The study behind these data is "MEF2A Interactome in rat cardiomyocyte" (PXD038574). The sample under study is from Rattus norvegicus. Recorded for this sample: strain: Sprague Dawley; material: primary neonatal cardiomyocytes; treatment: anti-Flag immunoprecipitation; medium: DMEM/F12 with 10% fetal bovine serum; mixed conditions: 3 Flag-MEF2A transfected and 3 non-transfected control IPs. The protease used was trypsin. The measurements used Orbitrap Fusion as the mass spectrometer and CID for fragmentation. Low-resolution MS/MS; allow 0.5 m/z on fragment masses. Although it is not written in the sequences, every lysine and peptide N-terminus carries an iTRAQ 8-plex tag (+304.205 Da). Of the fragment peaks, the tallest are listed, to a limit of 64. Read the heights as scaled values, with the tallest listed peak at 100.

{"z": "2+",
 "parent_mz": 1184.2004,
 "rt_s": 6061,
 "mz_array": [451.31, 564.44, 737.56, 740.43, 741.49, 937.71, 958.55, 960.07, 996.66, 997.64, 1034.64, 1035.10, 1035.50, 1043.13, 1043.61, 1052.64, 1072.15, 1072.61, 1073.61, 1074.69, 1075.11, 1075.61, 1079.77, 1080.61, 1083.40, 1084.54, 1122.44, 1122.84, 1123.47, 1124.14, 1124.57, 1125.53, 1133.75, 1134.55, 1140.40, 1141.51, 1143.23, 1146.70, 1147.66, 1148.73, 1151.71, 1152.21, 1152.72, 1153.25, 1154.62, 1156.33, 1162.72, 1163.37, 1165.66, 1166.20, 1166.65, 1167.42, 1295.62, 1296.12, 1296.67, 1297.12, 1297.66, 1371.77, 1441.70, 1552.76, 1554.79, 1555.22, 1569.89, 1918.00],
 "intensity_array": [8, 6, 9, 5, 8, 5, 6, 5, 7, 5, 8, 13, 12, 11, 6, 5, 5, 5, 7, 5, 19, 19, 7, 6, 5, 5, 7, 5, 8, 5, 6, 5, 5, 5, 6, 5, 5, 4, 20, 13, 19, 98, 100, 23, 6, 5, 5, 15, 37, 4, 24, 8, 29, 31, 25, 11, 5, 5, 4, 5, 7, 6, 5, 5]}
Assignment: KTVTAM[+15.9949]DVVYALK (fairly confident)
Modifications: oxidation on M6
Calculated monoisotopic mass: 2366.4011 Da
Precursor mass error: -6.3 ppm
Matched intensity: 7%
Backbone bonds with an ion: 6 of 12
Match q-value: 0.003
Source protein: Histone H4 (H4c2, P62804)
Annotation:
m/z 737.56: b1
m/z 451.31: y1
m/z 996.66: y6
m/z 564.44: y2
m/z 1552.76: b9-NH3
m/z 1371.77: b7
m/z 1569.89: b9
m/z 997.64: y6 iso1
m/z 937.71: b3